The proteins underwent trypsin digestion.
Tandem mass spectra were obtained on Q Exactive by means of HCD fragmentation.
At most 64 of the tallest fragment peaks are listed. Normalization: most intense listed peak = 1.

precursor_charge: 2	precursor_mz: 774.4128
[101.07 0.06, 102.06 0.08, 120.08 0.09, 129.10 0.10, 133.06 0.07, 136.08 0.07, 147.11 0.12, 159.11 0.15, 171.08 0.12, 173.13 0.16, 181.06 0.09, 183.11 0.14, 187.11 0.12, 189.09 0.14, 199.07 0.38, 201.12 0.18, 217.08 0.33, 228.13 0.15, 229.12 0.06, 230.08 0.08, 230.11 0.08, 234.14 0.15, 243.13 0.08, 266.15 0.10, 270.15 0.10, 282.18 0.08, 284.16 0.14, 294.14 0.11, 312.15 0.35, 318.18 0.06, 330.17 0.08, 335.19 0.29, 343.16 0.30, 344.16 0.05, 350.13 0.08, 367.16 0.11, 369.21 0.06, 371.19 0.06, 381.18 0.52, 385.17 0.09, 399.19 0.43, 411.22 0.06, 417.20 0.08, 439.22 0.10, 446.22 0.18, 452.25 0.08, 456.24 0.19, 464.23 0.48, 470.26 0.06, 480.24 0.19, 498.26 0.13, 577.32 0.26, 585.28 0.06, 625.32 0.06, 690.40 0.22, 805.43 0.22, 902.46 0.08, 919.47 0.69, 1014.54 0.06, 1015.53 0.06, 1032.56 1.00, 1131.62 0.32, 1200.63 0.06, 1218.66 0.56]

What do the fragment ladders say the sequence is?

A neutral mass of 1546.811 Da follows from the precursor at m/z 774.4128 with charge 2+.

y series, read from the C-terminus, beginning at water plus a proton (19.018):
y1 147.11: +128.09 = K
y2 234.14: +87.03 = S
y3 335.19: +101.05 = T
y4 464.23: +129.04 = E
y5 577.32: +113.09 = L/I
y6 690.40: +113.08 = L/I
y7 805.43: +115.03 = D
y8 919.47: +114.04 = N
y9 1032.56: +113.09 = L/I
y10 1131.62: +99.06 = V
y11 1218.66: +87.04 = S
Between the last y ion and the whole peptide (MH+): 329.16 = a gap that this step does not resolve

b series | from N-terminus | start H+ (1.007):
b2 217.08: +216.07 = a mass that would fit D + T, or E + S
b3 330.17: +113.09 = L/I
b4 417.20: +87.03 = S

Putting the steps together: (216.07 Da)LSVLNDLLETSK. This is not a full sequence. I and L are not distinguished.

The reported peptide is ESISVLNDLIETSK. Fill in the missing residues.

- ES: calculated 216.075, observed 216.07
Whole peptide: calculated 1546.809 Da, measured 1546.811.

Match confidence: firm, 99%
What each peak is:
* 102.06 = a1
* 129.10 = y1-H2O
* 147.11 = y1
* 159.11 = internal SV-CO
* 173.13 = internal SI-CO
* 183.11 = internal SI-H2O
* 187.11 = internal SV
* 189.09 = a2
* 199.07 = b2-H2O
* 201.12 = internal SI
* 217.08 = b2
* 228.13 = internal LN
* 229.12 = internal DL
* 230.08 = internal ND
* 234.14 = y2
* 243.13 = internal IE
* 312.15 = b3-H2O
* 330.17 = b3
* 335.19 = y3
* 343.16 = internal LND
* 399.19 = b4-H2O
* 417.20 = b4
* 446.22 = y4-H2O
* 456.24 = internal LNDL
* 464.23 = y4
* 498.26 = b5-H2O
* 577.32 = y5
* 690.40 = y6
* 805.43 = y7
* 919.47 = y8
* 1014.54 = y9-H2O
* 1015.53 = y9-NH3
* 1032.56 = y9
* 1131.62 = y10
* 1218.66 = y11